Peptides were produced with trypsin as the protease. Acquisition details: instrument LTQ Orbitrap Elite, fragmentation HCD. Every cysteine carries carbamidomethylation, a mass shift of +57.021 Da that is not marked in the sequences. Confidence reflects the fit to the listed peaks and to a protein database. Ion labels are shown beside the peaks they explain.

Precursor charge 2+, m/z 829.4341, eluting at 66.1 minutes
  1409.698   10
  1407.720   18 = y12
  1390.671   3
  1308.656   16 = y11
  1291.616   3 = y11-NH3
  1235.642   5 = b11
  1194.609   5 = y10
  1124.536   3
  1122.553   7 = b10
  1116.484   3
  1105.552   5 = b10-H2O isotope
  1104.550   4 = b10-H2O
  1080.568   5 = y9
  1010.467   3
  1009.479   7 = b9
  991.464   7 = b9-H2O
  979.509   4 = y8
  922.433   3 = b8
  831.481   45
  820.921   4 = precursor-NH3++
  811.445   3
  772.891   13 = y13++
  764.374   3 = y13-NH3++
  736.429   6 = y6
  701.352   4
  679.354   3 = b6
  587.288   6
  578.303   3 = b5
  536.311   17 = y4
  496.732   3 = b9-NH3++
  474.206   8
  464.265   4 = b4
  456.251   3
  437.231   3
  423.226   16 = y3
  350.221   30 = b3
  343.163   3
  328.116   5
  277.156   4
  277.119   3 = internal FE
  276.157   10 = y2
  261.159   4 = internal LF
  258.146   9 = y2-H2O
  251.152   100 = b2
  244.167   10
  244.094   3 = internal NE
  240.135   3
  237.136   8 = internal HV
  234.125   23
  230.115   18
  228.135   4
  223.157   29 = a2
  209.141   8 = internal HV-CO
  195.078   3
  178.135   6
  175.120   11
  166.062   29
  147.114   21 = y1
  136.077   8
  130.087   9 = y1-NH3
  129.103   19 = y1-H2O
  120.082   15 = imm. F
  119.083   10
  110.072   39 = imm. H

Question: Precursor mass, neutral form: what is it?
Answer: 1656.854 Da, i.e. (m/z − 1.00728) × 2.

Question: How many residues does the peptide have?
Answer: It contains 14 residues.

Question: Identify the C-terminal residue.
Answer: K = lysine.

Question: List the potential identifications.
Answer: LHVNNTNESILFEK, 99%